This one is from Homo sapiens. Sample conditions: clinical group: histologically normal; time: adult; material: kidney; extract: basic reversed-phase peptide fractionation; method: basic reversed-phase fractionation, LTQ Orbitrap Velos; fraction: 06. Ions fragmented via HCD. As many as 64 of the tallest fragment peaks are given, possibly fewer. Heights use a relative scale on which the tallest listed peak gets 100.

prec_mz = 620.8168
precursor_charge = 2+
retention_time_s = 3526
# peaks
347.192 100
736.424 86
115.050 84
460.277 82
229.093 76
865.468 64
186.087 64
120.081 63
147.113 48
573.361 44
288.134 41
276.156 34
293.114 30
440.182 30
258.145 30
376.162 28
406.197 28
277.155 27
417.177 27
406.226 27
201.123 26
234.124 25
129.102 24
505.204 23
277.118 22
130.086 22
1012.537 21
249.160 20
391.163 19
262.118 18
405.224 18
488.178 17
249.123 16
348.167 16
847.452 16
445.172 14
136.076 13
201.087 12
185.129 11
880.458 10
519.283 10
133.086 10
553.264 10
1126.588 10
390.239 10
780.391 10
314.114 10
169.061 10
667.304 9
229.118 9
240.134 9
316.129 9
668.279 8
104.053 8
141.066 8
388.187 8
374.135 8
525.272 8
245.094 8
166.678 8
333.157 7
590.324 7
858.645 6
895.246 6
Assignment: [+43.0058]-ANFEYIIAEK
Confidence: secure, 99%
Modifications: carbamylation on the N-terminus
Formula: C57H85N13O18
Calculated monoisotopic mass: 1239.6136 Da
Precursor mass error: +4.4 ppm
Explained intensity: 76%
From protein: Enoyl-CoA hydratase, mitochondrial (ECHS1, P30084)
Taxon: Homo sapiens
Measured neutral mass: 1239.619 Da
Assigned peaks: 115.050 -> b1, 120.081 -> imm. F, 129.102 -> y1-H2O, 130.086 -> y1-NH3, 136.076 -> imm. Y, 147.113 -> y1, 185.129 -> int IA, 201.087 -> int AE, 229.093 -> b2, 234.124 -> int NF-CO, 249.123 -> int FE-CO, 249.160 -> int YI-CO, 258.145 -> y2-H2O, 262.118 -> int NF, 276.156 -> y2, 277.118 -> int FE, 277.155 -> int YI, 293.114 -> int EY, 347.192 -> y3, 348.167 -> a3, 376.162 -> b3, 388.187 -> int EYI-H2O, 390.239 -> int YII, 391.163 -> int NFE, 406.197 -> int EYI, 440.182 -> int FEY, 460.277 -> y4, 488.178 -> b4-NH3, 505.204 -> b4, 519.283 -> int EYII, 553.264 -> int FEYI, 573.361 -> y5, 736.424 -> y6, 847.452 -> y7-H2O, 865.468 -> y7, 1012.537 -> y8, 1126.588 -> y9